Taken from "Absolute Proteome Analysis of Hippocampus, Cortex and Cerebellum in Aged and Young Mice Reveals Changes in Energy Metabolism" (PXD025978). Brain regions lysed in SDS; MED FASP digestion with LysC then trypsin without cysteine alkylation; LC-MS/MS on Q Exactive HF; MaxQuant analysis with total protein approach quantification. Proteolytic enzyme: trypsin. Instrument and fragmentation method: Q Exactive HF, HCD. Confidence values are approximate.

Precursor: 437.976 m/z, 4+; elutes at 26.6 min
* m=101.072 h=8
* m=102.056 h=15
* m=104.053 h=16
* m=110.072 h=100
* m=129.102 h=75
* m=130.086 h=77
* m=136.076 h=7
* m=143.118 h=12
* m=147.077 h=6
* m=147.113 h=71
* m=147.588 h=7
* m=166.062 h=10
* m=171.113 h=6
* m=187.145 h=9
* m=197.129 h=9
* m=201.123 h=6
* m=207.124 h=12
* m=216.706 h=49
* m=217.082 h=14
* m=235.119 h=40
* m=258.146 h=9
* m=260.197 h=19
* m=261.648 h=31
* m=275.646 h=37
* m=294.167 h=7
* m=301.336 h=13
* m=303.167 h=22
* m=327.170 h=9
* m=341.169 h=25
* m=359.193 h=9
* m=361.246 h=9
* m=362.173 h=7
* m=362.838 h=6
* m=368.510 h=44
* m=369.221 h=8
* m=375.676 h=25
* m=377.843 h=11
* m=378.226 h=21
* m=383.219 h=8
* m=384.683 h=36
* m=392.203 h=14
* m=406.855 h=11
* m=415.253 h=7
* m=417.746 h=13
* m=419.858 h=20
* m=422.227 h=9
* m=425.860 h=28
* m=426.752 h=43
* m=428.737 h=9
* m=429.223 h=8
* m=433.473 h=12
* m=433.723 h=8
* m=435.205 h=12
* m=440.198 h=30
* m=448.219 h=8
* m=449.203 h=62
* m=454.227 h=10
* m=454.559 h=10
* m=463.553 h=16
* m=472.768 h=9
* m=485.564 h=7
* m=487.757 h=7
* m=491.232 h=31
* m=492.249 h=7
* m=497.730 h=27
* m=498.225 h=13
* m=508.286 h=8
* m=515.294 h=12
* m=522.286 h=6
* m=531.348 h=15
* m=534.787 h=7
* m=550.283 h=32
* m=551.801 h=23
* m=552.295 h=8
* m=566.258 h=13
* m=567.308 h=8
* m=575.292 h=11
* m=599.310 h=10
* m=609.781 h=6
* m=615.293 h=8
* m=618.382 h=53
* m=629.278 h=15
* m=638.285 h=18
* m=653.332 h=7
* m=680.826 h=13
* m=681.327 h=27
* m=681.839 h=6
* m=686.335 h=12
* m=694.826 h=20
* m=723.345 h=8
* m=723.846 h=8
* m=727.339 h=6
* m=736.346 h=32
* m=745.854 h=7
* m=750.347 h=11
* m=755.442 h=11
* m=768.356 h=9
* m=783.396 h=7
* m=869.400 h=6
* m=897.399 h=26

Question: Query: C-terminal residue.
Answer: Lysine, K.

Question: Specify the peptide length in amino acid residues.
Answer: Its length is 16 residues.

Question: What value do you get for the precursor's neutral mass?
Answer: The m/z less the proton mass (1.00728), all multiplied by 4, is 1747.875 Da.

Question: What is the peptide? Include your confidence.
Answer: HRAGQMSEPHSGLTLK
Match probability: 0.99

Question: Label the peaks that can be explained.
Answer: Imm-Q at 101.072, Imm-E at 102.056, Imm-M at 104.053, Imm-H at 110.072, y1-H2O+ at 129.102, y1-NH3+ at 130.086, GL-CO internal at 143.118, y1+ at 147.113, b2++ at 147.588, GL internal at 171.113, PH-CO internal at 207.124, SE internal at 217.082, PH internal at 235.119, SGL internal at 258.146, y2+ at 260.197, b5++ at 275.646, b2+ at 294.167, b6++ at 341.169, SGLT internal at 359.193, y3+ at 361.246, y7-H2O++ at 369.221, b7-H2O++ at 375.676, b10+++ at 377.843, y7++ at 378.226, b7++ at 384.683, b11+++ at 406.855, y8-H2O++ at 417.746, b4+ at 422.227, b12+++ at 425.860, y8++ at 426.752, parent-H2O++++ at 433.473, parent-NH3++++ at 433.723, b8-H2O++ at 440.198, b8++ at 449.203, b13+++ at 463.553, b9++ at 497.730, y5+ at 531.348, y10++ at 534.787, b5+ at 550.283, b10++ at 566.258, b11++ at 609.781, y6+ at 618.382, b12-H2O++ at 629.278, b12++ at 638.285, a6+ at 653.332, b6+ at 681.327, b13++ at 694.826, b14-H2O++ at 736.346, b7-H2O+ at 750.347, y7+ at 755.442, b7+ at 768.356, a8+ at 869.400, b8+ at 897.399

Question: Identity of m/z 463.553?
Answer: That's b13+++ at m/z 463.553, in other words the first 13 residues (HRAGQMSEPHSGL), charge 3+.

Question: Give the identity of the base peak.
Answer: The peak at m/z 110.072 is the ion Imm-H, which here means the immonium ion of histidine.